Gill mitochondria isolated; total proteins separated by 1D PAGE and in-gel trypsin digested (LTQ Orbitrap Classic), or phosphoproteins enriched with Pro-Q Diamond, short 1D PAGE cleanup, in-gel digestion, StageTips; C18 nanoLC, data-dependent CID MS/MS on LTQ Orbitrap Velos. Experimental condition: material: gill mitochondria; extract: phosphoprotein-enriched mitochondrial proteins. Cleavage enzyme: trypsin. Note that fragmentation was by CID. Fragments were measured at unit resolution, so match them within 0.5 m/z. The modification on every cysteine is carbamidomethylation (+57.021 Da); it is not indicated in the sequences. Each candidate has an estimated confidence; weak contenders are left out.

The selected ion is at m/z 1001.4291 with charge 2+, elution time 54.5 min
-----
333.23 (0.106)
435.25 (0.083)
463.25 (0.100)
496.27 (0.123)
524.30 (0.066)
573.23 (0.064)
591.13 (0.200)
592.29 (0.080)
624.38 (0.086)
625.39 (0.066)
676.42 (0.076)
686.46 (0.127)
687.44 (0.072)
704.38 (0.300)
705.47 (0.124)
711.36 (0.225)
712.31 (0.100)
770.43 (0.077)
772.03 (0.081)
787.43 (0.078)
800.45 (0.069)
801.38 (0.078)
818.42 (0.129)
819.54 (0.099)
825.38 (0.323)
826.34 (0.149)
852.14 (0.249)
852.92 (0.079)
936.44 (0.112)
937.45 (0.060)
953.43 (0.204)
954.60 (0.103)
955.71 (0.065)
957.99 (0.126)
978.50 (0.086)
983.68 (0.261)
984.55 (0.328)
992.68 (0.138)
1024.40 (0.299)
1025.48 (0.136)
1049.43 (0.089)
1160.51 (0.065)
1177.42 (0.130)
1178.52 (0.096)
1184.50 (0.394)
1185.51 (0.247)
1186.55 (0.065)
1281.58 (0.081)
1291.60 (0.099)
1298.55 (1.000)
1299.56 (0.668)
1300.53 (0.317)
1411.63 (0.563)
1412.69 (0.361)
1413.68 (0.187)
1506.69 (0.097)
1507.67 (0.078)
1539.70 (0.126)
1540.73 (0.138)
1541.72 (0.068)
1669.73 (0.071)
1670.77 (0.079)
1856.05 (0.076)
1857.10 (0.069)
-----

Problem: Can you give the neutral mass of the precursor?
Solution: That works out to 2000.844 Da: (m/z − 1.00728) × 2.

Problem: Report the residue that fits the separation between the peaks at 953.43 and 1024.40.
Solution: Subtraction gives 70.97, which matches the residue mass of alanine (A) (71.04).

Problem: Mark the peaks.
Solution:
y11: 1298.55
y11 isotope: 1299.56
y12: 1411.63
y10: 1184.50
y12 isotope: 1412.69
y7: 825.38
b6: 704.38
y9: 1024.40
y14^2+: 852.14
y10 isotope: 1185.51
y6: 711.36
y8: 953.43
b5: 591.13
y7 isotope: 826.34
precursor-18^2+: 992.68
y13 isotope: 1540.73
y9 isotope: 1025.48
b10: 1177.42
b7: 818.42
b6-18: 686.46
y16^2+: 957.99
y13: 1539.70
b6 isotope: 705.47
y4: 496.27
y8-17: 936.44
y3: 333.23
y8 isotope: 954.60
b4: 463.25
y6 isotope: 712.31
b11: 1291.60
b13: 1506.69
b10 isotope: 1178.52
b9: 1049.43
b8: 978.50
y5: 624.38
a4: 435.25
y11-17: 1281.58
b5 isotope: 592.29
b14 isotope: 1670.77
b13 isotope: 1507.67
b7-17: 801.38
y13^2+: 770.43
a6: 676.42
b14: 1669.73
b7-18: 800.45
b10-17: 1160.51
b5-18: 573.23
y8-17 isotope: 937.45

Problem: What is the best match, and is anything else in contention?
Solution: SPDYQINCAQNSQYADK - 0.99

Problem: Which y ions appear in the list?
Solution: y3, y4, y5, y6, y7, y8, y9, y10, y11, y12, y13, y14 and y16.